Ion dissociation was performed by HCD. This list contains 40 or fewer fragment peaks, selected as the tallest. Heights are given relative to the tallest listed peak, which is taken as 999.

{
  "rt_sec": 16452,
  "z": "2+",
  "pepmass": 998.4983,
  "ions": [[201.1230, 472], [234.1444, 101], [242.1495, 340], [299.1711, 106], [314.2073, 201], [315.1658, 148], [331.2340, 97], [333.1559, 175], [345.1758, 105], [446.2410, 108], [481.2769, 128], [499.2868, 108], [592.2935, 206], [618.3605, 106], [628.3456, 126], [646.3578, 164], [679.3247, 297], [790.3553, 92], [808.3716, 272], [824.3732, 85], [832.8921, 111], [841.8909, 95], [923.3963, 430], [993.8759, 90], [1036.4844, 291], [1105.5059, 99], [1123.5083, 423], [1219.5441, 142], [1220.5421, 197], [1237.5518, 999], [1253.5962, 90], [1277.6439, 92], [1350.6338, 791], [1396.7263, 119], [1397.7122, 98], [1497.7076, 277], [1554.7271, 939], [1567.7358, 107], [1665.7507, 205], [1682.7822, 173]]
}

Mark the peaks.
234.1444 y2 +SK, 592.2935 y5 +TQE, 679.3247 y6 +S, 808.3716 y7 +E, 923.3963 y8 +D, 1036.4844 y9 +L, 1123.5083 y10 +S, 1237.5518 y11 +N, 1350.6338 y12 +I, 1497.7076 y13 +F, 1554.7271 y14 +G, 1682.7822 y15 +Q, 841.8909 y15++, 201.1230 b2 +SL, 314.2073 b3 +L, 499.2868 b5 +QG, 646.3578 b6 +F, 345.1758 y3-H2O, 790.3553 y7-H2O, 1105.5059 y10-H2O, 1219.5441 y11-H2O, 1665.7507 y15-NH3, 832.8921 y15-H2O++, 481.2769 b5-H2O, 628.3456 b6-H2O, 618.3605 a6, 242.1495 internal LQ, 299.1711 internal LQG, 315.1658 internal INS, 333.1559 internal QGF, 446.2410 internal LQGF, 1220.5421 y11-H2O isotope

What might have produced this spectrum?
SLLQGFINSLDESTQESK (confident, 99%)

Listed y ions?
y2, y5, y6, y7, y8, y9, y10, y11, y12, y13, y14 and y15.

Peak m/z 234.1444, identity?
m/z 234.1444 is due to y2, that is, the last 2 residues (SK), charge 1+.